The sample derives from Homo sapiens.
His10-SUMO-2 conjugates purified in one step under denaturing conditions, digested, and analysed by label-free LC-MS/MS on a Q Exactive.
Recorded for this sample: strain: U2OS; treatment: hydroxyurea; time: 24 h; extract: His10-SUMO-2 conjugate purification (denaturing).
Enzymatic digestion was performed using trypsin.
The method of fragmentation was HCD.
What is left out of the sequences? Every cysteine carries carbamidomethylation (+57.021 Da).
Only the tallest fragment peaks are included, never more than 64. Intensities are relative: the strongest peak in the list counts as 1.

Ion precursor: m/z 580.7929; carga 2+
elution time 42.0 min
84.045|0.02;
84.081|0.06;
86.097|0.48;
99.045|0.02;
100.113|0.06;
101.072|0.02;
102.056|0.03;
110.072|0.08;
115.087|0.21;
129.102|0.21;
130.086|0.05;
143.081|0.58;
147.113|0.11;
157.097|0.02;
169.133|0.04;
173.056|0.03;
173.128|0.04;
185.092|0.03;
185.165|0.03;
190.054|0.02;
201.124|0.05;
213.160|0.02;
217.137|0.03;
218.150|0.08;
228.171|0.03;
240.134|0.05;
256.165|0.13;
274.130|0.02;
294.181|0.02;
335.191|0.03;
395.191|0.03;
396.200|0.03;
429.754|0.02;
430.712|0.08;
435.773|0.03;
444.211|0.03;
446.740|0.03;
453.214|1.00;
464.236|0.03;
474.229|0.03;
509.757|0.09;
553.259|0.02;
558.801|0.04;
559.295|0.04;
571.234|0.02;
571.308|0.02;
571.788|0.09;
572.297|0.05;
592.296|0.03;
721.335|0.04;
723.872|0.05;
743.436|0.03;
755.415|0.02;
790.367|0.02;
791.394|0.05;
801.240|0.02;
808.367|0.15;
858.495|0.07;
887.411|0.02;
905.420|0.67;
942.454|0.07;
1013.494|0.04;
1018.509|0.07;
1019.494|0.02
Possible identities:
- [Carbamyl]-VLPSEQESTK, probability 0.99
Mods: carbamylation on the N-terminus; Calculated mass: 1159.5721 Da; Cleavages seen: 8 of 9; Source protein: Remodeling and spacing factor 1 (RSF1, Q96T23); Position in protein: 1329-1338; Protein's organism: Homo sapiens; Order not fixed by the main ion series: S8-T9
Assignments: imm E-H2O 84.045, imm K-NH3 84.081, imm L/I 86.097, imm Q 101.072, imm E 102.056, a1 115.087, y1-H2O 129.102, y1-NH3 130.086, b1 143.081, y1 147.113, int PS-CO 157.097, int PS 185.092, a2 228.171, b2 256.165, y3 335.191, y8-H2O^2 444.211, y8^2 453.214, y4 464.236, y9^2 509.757, int PSEQE 571.234, p-H2O^2 571.788, y5 592.296, y6 721.335, y7 808.367, y8-H2O 887.411, y8 905.420, y9 1018.509